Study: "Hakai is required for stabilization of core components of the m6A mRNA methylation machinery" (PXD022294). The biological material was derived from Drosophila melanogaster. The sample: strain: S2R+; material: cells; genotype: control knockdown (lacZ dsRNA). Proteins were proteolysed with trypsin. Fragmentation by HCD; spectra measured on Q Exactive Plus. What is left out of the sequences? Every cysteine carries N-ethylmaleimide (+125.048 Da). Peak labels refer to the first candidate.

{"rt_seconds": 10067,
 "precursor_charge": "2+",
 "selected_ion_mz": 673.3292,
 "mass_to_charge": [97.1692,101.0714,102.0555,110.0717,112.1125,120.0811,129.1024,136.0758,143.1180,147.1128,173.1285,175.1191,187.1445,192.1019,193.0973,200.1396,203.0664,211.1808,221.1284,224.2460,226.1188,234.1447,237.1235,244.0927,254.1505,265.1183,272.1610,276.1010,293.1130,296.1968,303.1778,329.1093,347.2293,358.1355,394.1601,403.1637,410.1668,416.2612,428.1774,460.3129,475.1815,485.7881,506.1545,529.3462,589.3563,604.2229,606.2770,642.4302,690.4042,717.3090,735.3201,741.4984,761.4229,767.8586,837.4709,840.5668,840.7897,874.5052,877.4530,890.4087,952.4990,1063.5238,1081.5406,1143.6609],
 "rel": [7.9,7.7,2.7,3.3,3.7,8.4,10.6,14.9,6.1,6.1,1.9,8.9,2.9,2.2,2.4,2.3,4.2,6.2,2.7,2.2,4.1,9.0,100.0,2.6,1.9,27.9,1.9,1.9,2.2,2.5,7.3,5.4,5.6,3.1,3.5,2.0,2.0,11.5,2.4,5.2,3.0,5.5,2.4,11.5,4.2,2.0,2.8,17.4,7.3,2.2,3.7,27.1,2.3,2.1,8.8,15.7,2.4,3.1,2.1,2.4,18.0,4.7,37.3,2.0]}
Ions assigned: y1+ +K = 147.1128, y2+ +S = 234.1447, y3+ +L = 347.2293, y4+ +L = 460.3129, y5+ +E = 589.3563, y6+ +T = 690.4042, y7+ +F = 837.4709, y8+ +D = 952.4990, y9+ +E = 1081.5406, b2+ +TY = 265.1183, b3+ +E = 394.1601, y1-H2O+ = 129.1024, y9-H2O+ = 1063.5238, a2+ = 237.1235, int. YE = 293.1130, Imm-E = 102.0555, Imm-F = 120.0811, Imm-Y = 136.0758
Ranking:
#1 TYEDFTELLSK, near certain, 99%
Monoisotopic mass: 1344.6449 Da
Error: -0.8 ppm
Intensity explained: 55%
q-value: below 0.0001
Protein match: Nucleolar protein 14 homolog (l(3)07882, Q9VEJ2)
Organism: Drosophila melanogaster
Neutral mass: 1344.644 Da
Order not shown by the fragments: T1-Y2